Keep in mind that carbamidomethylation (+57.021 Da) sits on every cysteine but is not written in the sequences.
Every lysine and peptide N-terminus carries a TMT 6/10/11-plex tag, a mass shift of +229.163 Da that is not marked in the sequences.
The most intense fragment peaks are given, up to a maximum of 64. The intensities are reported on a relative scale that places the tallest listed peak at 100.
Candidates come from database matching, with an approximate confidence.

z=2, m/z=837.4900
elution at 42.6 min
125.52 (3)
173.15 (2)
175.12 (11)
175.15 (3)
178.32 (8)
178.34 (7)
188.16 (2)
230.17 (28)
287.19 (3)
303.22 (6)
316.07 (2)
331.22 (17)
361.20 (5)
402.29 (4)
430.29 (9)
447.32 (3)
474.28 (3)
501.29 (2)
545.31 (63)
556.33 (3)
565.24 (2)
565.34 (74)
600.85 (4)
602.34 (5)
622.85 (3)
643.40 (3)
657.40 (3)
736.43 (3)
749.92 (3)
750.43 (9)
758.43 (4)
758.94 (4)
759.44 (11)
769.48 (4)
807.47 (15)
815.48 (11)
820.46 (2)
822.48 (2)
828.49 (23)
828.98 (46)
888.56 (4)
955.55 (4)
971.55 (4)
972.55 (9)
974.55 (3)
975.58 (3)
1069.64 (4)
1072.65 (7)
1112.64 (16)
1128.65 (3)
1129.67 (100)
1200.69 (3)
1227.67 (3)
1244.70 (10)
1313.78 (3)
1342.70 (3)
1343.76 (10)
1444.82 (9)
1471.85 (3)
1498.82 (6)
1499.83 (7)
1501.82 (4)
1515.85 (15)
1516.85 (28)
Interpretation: TVDGPSGKLWR
Confidence: 99%
Close rivals: nothing close
PTMs: only the fixed ones
Calculated monoisotopic mass: 1672.9666 Da
Error: -0.7 ppm
Cleavages seen: 9 of 10
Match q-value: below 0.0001
Protein: Glyceraldehyde-3-phosphate dehydrogenase (GAPDH, P04406)
Protein positions: 187-197
Protein's organism: Homo sapiens
Observed mass: 1672.965 Da
Order taken from the database: G7-K8
What each peak is: 175.12 y1 +R, 361.20 y2 +W, 474.28 y3 +L, 888.56 y5 +GK, 975.58 y6 +S, 1072.65 y7 +P, 1129.67 y8 +G, 565.34 y8^2, 1244.70 y9 +D, 622.85 y9^2, 1343.76 y10 +V, 331.22 b1 +T, 430.29 b2 +V, 545.31 b3 +D, 602.34 b4 +G, 1200.69 b8, 600.85 b8^2, 1313.78 b9 +L, 657.40 b9^2, 750.43 b10^2 +W, 1112.64 y8-NH3, 556.33 y8-H2O^2, 1227.67 y9-NH3, 303.22 a1, 402.29 a2, 828.49 precursor-H2O^2, 828.98 precursor-NH3^2, 230.17 whole tag

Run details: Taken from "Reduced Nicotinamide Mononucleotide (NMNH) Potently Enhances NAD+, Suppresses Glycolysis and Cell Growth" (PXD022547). The sample originates from Homo sapiens. Conditions of this sample: material: cultured cells. Protein cleavage by trypsin. Instrument: Orbitrap Fusion Lumos, HCD.